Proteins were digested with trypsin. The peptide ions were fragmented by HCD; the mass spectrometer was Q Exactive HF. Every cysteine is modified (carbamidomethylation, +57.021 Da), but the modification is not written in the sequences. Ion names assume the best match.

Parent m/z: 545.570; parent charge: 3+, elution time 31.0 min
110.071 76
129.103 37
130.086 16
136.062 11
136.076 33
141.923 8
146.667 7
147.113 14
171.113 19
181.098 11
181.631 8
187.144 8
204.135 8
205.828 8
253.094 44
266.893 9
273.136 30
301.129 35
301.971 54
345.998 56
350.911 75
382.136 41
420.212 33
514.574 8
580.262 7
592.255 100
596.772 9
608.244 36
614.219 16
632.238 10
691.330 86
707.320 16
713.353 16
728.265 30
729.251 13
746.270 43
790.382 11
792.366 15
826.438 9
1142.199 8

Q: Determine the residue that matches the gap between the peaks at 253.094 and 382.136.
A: That is a gap of 129.042, so it matches glutamate (E) (residue mass 129.043).

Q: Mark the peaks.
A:
- 110.07: imm. H
- 129.10: y(1)-H2O
- 130.09: y(1)-NH3
- 136.08: imm. Y
- 147.11: y(1)
- 253.09: b(2)
- 382.14: b(3)
- 420.21: y(4)
- 592.26: y(6)
- 608.24: b(11)^2
- 614.22: b(5)-H2O
- 632.24: b(5)
- 691.33: y(7)
- 728.27: b(6)-H2O
- 729.25: b(6)-NH3
- 746.27: b(6)
- 792.37: y(8)

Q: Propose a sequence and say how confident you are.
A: DHEYSNPTVGDGSEK
ID confidence: 0.99

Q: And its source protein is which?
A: Carboxylesterase 20 (CXE20, Q9LVB8), residues 239 to 253; the same sequence is also encoded elsewhere (other genes: 2).

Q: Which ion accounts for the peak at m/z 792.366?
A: m/z 792.366 = y(8); the last 8 residues (TVGDGSEK), charge 1+.

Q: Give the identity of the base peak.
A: The peak at m/z 592.255 is the ion y(6), which here means the last 6 residues (GDGSEK), charge 1+.

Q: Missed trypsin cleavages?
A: There are none.